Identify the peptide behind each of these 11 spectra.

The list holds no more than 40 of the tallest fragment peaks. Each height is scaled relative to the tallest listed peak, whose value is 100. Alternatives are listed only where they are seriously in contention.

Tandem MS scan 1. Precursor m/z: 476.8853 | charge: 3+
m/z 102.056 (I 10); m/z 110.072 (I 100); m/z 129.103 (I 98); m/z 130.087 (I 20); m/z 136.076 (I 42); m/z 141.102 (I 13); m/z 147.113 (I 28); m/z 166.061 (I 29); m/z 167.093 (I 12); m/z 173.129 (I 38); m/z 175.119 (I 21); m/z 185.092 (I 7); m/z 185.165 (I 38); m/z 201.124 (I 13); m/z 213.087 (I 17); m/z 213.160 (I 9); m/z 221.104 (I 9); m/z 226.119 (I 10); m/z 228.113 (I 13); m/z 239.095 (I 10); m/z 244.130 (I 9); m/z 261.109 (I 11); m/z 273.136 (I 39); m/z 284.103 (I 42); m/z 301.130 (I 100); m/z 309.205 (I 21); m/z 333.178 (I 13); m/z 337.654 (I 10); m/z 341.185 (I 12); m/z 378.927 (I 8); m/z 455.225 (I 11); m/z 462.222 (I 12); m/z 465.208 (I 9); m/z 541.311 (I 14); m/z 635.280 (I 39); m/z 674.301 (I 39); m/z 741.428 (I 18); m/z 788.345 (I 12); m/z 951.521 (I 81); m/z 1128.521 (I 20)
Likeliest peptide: YHPDKNPDEGEK (confidence 0.99)
What each peak is: Imm-E = 102.056, Imm-H = 110.072, y1-18 = 129.103, y1-17 = 130.087, Imm-Y = 136.076, y1 = 147.113, y3(2+) = 167.093, internal-PD-28 = 185.092, internal-PD = 213.087, internal-DK = 244.130, a2 = 273.136, b2 = 301.130, y3 = 333.178, y6(2+) = 337.654, internal-PDK = 341.185, internal-PDKN = 455.225, y4 = 462.222, y6 = 674.301, y7 = 788.345, y10 = 1128.521

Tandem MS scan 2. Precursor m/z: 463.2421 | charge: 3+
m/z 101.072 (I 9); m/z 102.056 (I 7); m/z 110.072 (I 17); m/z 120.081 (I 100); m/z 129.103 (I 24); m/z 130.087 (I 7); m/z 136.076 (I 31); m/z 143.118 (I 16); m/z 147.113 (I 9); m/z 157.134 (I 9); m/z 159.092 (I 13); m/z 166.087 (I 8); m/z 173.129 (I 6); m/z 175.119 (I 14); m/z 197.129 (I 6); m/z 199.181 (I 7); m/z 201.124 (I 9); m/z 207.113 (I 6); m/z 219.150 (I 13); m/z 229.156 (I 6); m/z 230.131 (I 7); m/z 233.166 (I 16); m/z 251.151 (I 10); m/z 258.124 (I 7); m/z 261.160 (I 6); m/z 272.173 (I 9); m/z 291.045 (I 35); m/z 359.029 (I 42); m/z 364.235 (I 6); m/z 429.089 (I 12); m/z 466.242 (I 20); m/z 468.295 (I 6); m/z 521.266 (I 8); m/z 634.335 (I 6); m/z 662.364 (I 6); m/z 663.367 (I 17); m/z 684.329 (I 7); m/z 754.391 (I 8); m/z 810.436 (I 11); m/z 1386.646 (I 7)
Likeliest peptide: LHLFENPAFSGR (confidence 0.90)
What each peak is: Imm-E = 102.056, Imm-H = 110.072, Imm-F = 120.081, y1 = 175.119, b2 = 251.151, b3 = 364.235, y4 = 466.242, y6 = 634.335, b6 = 754.391

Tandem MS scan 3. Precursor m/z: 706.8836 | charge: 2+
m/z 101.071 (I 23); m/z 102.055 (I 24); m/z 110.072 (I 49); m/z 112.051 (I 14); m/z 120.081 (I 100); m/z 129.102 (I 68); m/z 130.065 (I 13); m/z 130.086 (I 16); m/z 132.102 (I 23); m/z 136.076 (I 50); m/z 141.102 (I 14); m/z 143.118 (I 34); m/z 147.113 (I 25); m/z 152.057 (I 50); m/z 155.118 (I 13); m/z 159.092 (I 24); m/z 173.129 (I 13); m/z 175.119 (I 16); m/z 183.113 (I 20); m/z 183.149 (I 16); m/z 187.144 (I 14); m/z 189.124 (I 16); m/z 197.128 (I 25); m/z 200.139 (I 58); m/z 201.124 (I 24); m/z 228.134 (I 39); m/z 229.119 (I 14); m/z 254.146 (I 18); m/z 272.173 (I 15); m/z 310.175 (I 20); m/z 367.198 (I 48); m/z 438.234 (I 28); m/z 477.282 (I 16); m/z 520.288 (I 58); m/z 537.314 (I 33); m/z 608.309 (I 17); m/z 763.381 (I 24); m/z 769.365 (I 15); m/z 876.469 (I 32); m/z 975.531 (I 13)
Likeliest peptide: [-17.0265]-QVVGAVIDEGLTTK (confidence 0.90)
What each peak is: Imm-Q = 101.071, Imm-E = 102.055, y1-18 = 129.102, y1-17 = 130.086, y1 = 147.113, a2 = 183.113, b3 = 310.175, b4 = 367.198, b5 = 438.234, y7 = 763.381, y8 = 876.469, y9 = 975.531

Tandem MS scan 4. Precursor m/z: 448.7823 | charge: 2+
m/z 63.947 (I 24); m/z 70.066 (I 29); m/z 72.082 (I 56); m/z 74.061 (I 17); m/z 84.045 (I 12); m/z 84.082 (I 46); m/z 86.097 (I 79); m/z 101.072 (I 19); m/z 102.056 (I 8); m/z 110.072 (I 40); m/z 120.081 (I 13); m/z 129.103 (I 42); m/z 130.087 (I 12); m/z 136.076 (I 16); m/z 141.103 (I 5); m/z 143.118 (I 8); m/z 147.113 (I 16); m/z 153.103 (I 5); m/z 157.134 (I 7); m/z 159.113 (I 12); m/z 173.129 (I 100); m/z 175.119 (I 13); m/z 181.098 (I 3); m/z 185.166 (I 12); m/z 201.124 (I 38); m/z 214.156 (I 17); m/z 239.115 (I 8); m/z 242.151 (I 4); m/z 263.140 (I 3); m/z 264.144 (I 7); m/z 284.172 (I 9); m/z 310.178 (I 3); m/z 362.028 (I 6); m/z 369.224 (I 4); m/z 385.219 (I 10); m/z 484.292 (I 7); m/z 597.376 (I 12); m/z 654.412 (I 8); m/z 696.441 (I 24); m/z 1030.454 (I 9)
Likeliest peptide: TVVLVTHK (confidence 0.99)
What each peak is: Imm-V = 72.082, a1 = 74.061, Imm-K-17 = 84.082, Imm-L/I = 86.097, Imm-H = 110.072, y1-18 = 129.103, y1-17 = 130.087, y1 = 147.113, a2 = 173.129, b2 = 201.124, internal-TH = 239.115, y2 = 284.172, y3 = 385.219, y4 = 484.292, y5 = 597.376, y6 = 696.441

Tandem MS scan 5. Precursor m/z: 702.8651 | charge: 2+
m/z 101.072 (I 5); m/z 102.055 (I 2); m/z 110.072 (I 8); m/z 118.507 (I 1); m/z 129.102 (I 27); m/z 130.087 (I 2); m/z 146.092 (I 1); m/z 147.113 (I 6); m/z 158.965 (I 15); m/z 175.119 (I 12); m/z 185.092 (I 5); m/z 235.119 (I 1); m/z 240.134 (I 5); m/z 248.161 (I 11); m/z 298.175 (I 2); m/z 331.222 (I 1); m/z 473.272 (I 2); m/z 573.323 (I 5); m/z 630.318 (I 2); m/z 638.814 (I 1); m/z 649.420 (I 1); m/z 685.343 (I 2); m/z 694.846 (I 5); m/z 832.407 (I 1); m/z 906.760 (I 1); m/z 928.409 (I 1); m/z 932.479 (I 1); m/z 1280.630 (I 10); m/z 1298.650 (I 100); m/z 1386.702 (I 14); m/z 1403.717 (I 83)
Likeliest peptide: KESKEETPEVTK (confidence 0.90)
What each peak is: Imm-E = 102.055, y1-18 = 129.102, y1-17 = 130.087, y1 = 147.113, b2-18 = 240.134, y2 = 248.161, b4 = 473.272, y5 = 573.323, y11(2+) = 638.814, b7 = 832.407

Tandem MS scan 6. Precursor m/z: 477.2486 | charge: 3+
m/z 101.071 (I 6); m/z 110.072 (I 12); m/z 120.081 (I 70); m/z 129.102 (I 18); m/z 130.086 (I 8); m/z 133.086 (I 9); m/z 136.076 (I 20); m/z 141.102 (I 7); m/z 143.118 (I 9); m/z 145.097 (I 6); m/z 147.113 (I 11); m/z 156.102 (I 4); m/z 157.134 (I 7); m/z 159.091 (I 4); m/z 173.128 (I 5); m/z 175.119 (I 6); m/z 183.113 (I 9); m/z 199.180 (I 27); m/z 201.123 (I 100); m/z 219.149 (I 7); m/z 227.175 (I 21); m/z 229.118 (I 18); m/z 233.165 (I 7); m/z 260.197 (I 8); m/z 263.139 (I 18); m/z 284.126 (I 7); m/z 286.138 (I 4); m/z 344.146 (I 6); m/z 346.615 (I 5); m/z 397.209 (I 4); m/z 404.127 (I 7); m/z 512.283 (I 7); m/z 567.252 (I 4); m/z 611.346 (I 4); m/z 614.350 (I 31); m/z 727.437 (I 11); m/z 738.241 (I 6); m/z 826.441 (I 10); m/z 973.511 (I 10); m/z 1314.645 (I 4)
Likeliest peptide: DLDLFSQVHDLK (confidence 0.99)
What each peak is: Imm-Q = 101.071, Imm-H = 110.072, Imm-F = 120.081, y1-18 = 129.102, y1-17 = 130.086, y1 = 147.113, a2 = 201.123, b2 = 229.118, y2 = 260.197, b3 = 344.146, y4 = 512.283, y5 = 611.346, y7 = 826.441, y8 = 973.511

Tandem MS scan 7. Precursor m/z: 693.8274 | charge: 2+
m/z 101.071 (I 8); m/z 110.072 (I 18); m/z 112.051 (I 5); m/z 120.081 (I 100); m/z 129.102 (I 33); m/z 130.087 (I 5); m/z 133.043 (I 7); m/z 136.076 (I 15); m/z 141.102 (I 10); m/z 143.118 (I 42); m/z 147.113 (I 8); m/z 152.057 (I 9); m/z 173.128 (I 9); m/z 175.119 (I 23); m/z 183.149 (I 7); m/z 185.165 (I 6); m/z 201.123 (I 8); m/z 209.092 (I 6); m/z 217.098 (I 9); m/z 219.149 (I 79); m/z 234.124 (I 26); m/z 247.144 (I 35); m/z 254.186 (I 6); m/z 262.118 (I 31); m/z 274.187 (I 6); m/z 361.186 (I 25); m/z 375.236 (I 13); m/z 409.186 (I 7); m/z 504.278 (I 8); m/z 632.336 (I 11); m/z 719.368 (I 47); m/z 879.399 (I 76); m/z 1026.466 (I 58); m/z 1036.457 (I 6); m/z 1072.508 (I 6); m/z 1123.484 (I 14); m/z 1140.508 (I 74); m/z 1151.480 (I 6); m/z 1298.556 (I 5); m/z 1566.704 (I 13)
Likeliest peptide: VFNFC[+57.0215]SQETVR (confidence 0.99)
What each peak is: Imm-Q = 101.071, Imm-F = 120.081, Imm-C(cam) = 133.043, internal-TV-28 = 173.128, y1 = 175.119, internal-TV = 201.123, a2 = 219.149, internal-FN-28 = 234.124, b2 = 247.144, internal-FN = 262.118, y2 = 274.187, b3 = 361.186, y3 = 375.236, internal-FNF = 409.186, y4 = 504.278, y5 = 632.336, y6 = 719.368, y7 = 879.399, y8 = 1026.466, y9-17 = 1123.484, y9 = 1140.508

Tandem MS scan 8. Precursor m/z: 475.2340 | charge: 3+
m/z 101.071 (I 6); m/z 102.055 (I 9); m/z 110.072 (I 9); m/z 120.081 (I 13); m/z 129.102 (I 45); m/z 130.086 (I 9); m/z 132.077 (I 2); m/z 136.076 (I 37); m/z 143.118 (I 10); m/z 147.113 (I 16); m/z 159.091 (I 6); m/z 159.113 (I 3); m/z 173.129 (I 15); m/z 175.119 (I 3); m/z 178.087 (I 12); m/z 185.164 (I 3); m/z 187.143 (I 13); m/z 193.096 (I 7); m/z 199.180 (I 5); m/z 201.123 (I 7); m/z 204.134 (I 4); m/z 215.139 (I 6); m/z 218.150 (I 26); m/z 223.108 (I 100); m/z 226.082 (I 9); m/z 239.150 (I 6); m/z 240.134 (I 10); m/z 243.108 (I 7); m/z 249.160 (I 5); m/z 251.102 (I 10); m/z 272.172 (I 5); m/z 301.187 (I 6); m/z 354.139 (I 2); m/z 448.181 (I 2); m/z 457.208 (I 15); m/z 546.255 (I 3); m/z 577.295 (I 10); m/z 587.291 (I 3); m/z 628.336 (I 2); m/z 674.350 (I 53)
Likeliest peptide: SYENQKPPFDAK (confidence 0.99)
What each peak is: Imm-Q = 101.071, Imm-E = 102.055, Imm-F = 120.081, y1-18 = 129.102, y1-17 = 130.086, Imm-Y = 136.076, y1 = 147.113, y2-17 = 201.123, y2 = 218.150, a2 = 223.108, internal-NQ = 243.108, b2 = 251.102, internal-PPFD = 457.208, b9(2+) = 546.255, y5 = 577.295, y10(2+) = 587.291, y6 = 674.350

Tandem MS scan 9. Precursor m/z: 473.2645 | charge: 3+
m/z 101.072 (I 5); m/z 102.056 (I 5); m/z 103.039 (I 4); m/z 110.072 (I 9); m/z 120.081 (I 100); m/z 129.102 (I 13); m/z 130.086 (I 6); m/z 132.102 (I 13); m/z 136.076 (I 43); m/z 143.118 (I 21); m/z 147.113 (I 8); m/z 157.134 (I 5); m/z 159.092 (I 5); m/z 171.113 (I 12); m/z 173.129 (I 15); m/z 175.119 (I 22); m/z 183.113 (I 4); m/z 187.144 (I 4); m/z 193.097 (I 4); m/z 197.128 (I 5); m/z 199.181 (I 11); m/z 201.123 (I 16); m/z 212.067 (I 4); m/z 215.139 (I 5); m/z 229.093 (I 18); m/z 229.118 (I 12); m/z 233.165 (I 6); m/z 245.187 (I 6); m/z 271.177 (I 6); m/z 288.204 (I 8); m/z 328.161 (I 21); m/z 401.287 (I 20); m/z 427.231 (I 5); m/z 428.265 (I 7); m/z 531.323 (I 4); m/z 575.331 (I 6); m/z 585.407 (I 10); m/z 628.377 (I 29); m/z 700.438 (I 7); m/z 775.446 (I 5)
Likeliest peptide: NNVVAGYDIALLR (confidence 0.99)
What each peak is: Imm-Y = 136.076, y1 = 175.119, b2-17 = 212.067, b2 = 229.093, y2-17 = 271.177, y2 = 288.204, b3 = 328.161, y3 = 401.287, b4 = 427.231, y5 = 585.407, y6 = 700.438

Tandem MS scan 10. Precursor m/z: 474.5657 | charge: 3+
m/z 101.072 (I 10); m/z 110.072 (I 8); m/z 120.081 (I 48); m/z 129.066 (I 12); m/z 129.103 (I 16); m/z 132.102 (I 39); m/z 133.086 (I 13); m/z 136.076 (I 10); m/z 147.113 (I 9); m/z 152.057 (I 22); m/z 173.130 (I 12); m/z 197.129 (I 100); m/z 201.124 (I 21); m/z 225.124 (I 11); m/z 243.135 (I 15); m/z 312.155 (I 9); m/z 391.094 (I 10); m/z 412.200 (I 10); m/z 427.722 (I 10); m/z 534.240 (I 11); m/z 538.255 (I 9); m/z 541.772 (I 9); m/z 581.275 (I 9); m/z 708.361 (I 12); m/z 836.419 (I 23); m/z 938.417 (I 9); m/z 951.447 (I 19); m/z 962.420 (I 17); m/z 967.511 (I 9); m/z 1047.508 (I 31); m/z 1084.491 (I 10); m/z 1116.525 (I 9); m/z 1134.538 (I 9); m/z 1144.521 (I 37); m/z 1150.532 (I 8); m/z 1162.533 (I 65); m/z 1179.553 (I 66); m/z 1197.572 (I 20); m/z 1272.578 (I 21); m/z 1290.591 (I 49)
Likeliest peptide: MVGRAMWGWGASL (confidence 0.90)
What each peak is: y1 = 132.102, y2-18 = 201.124, b9(2+) = 538.255, y10-18 = 1116.525, y10 = 1134.538, b12-18 = 1272.578, b12 = 1290.591

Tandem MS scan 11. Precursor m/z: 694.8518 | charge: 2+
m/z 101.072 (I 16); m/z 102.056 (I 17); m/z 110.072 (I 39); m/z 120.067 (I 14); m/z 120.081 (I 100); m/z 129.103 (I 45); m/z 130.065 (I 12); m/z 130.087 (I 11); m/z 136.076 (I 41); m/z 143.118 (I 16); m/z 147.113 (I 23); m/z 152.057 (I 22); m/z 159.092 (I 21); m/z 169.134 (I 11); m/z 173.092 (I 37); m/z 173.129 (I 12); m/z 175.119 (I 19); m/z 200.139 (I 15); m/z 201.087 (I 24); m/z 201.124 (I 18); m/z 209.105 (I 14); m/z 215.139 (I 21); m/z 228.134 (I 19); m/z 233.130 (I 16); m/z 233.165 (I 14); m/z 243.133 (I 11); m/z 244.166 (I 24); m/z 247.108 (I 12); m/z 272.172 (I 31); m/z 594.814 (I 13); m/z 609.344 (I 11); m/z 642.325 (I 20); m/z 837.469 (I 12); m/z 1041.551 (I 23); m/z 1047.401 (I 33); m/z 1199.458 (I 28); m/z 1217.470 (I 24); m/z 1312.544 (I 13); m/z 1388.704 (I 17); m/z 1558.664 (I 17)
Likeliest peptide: AEFGFDLSHIPR (confidence 0.99)
What each peak is: Imm-E = 102.056, Imm-H = 110.072, Imm-F = 120.081, a2 = 173.092, y1 = 175.119, b2 = 201.087, y2 = 272.172, y10(2+) = 594.814, y5 = 609.344, y9 = 1041.551, precursor = 1388.704

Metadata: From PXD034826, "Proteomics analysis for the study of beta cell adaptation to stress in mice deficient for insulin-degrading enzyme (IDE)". The sample under study is from Mus musculus. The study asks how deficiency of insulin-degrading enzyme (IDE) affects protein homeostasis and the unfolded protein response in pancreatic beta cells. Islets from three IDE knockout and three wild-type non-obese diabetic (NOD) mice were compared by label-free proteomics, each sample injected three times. The peptides come from proteins digested with trypsin. Recorded on timsTOF. Processing: isotope clusters collapsed and converted to charge 1; other peaks left as measured.